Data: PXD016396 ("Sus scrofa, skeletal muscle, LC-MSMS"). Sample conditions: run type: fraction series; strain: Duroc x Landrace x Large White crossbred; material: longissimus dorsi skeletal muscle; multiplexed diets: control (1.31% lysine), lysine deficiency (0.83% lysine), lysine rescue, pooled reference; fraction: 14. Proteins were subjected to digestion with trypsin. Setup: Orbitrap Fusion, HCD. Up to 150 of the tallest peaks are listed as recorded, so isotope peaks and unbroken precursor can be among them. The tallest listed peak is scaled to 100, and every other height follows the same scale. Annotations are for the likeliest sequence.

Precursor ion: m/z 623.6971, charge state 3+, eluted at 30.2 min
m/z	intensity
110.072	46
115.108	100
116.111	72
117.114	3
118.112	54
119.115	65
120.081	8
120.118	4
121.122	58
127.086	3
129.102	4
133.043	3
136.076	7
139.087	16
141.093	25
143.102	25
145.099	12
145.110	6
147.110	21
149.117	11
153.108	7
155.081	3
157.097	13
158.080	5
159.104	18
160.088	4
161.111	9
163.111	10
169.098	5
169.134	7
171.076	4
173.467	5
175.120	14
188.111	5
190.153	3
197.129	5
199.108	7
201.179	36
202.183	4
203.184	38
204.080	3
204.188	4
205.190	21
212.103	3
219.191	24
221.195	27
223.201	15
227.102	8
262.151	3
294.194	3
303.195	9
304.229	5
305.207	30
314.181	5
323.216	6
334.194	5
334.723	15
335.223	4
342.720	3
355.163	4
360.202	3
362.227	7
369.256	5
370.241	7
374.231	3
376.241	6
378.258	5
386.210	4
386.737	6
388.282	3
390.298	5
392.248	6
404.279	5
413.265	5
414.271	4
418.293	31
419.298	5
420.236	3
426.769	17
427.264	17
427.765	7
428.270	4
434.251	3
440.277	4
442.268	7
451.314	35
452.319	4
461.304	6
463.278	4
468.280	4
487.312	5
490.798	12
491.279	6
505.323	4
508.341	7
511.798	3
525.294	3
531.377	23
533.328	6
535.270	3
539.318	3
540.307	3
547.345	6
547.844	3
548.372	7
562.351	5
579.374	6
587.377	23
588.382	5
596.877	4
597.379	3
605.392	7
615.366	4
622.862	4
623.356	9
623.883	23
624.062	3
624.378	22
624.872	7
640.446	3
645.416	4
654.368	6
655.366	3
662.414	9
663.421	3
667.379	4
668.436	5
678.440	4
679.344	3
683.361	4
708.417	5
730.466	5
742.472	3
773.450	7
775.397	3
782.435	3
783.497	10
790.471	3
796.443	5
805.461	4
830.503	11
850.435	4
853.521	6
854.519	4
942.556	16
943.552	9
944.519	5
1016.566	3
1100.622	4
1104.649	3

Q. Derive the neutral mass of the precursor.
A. Neutral mass: 1868.069 Da; formula: (m/z − 1.00728) × 3.

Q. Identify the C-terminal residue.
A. Lysine [K].

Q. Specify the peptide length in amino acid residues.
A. The peptide is 12 residues long.

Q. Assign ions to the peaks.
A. 451.314 is y_1 | 508.341 is y_2 | 605.392 is y_3 | 303.195 is y_3++ | 662.414 is y_4 | 790.471 is y_5 | 1016.566 is y_7 | 418.293 is b_1 | 531.377 is b_2 | 668.436 is b_3 | 334.723 is b_3++ | 370.241 is b_4++ | 853.521 is b_5 | 427.264 is b_5++ | 540.307 is b_7++ | 587.377 is y_3-H2O | 773.450 is y_5-NH3 | 390.298 is a_1 | 640.446 is a_3 | 212.103 is internal GPG | 355.163 is internal PEQ | 110.072 is immonium H | 115.108 is reporter | 116.111 is reporter | 117.114 is reporter | 118.112 is reporter | 119.115 is reporter | 120.118 is reporter | 121.122 is reporter | 335.223 is b_3++ isotope | 419.298 is b_1 isotope | 427.765 is b_5++ isotope | 428.270 is b_5++ 2nd isotope | 452.319 is y_1 isotope | 588.382 is y_3-H2O isotope | 663.421 is y_4 isotope | 854.519 is b_5 isotope

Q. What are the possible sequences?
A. (+304.21)-ILHANPEQGPGK(+304.21), firm, 99%